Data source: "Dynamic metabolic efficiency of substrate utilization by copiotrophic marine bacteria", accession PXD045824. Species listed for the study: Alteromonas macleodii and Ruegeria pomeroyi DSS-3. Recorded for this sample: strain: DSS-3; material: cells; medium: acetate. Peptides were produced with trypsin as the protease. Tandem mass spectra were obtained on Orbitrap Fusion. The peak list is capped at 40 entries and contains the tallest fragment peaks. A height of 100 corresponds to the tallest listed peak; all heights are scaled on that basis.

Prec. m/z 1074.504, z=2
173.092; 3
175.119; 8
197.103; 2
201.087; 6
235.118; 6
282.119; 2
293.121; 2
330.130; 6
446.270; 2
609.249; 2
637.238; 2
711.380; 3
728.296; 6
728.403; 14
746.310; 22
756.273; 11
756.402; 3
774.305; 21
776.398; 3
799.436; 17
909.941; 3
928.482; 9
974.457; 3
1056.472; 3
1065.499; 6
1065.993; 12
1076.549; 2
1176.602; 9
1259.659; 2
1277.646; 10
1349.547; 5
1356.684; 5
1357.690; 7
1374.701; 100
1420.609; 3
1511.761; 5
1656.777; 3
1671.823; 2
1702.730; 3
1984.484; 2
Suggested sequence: AEEYGSHPTTFEAPANGTIR
Confidence: very high
Calculated mass: 2146.9920 Da
Cleavages seen: 11 of 19
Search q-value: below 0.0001
Protein: Isocitrate dehydrogenase [NADP] (icd, Q5LKR6)
Taxon: Ruegeria pomeroyi
Observed mass: 2146.993 Da
Residues whose order the peaks leave open: A1-E2, Y4-S6, T10-F11, P14-N16, G17-I19
Identified fragments: 175.119 y1+, 446.270 y4+, 728.403 y7+, 799.436 y8+, 928.482 y9+, 1176.602 y11+, 1277.646 y12+, 1374.701 y13+, 1511.761 y14+, 909.941 y17++, 974.457 y18++, 201.087 b2+, 330.130 b3+, 637.238 b6+, 774.305 b7+, 1349.547 b12+, 1420.609 b13+, 1702.730 b16+, 711.380 y7-NH3+, 1356.684 y13-H2O+, 1357.690 y13-NH3+, 173.092 a2+, 609.249 a6+, 746.310 a7+, 1065.499 precursor-H2O++, 1065.993 precursor-NH3++, 235.118 internal HP, 282.119 internal GSH